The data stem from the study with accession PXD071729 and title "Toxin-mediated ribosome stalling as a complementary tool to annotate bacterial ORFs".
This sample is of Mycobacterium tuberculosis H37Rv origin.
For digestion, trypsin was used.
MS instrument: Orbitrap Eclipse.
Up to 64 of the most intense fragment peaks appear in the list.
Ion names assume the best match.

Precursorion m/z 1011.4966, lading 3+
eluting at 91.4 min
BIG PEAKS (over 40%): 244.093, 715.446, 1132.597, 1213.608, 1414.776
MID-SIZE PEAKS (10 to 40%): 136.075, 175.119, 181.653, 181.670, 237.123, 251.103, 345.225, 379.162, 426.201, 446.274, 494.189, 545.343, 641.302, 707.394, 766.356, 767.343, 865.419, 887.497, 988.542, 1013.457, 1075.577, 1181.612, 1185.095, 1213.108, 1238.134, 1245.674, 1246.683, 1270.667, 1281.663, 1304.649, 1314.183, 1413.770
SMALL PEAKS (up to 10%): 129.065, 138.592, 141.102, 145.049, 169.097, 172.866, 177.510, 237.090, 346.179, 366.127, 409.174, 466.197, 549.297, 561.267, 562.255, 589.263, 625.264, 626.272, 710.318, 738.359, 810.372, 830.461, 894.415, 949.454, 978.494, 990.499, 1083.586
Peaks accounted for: 1132.597 y_12, 1213.608 y_25^2, 715.446 y_7, 1414.776 y_15 M+1, 244.093 b_3, 1246.683 y_13 M+1, 1245.674 y_13, 1181.612 y_25-CH4SO^2, 1413.770 y_15, 887.497 y_9, 136.075 immonium Y, 1075.577 y_11, 988.542 y_10, 1185.095 y_24^2, 494.189 b_5, 446.274 y_4, 707.394 y_15^2, 545.343 y_5, 251.103 internal YS, 175.119 y_1, 1304.649 y_27-H2O^2, 345.225 y_3, 169.097 internal PA, 466.197 a_5, 589.263 b_6-H2O, 366.127 internal DYS, 141.102 internal PA-CO, 129.065 b_2
Top candidate: AGDYSLGGEQ[Deamidated]SGHIVM[Oxidation]PALGSTGDGIVTGLR
Conf.: 45%
Other possibilities: AGDYSLGGEQSGHIVM[Oxidation]PALGSTGDGIVTGLR as its M+1 isotope, probability 45%
Either deamidation, or the instrument picked a heavier isotope.
Protein match: Phosphoglucosamine mutase (glmM, P9WN41)
Location: 320-350
Measured neutral mass: 3031.468 Da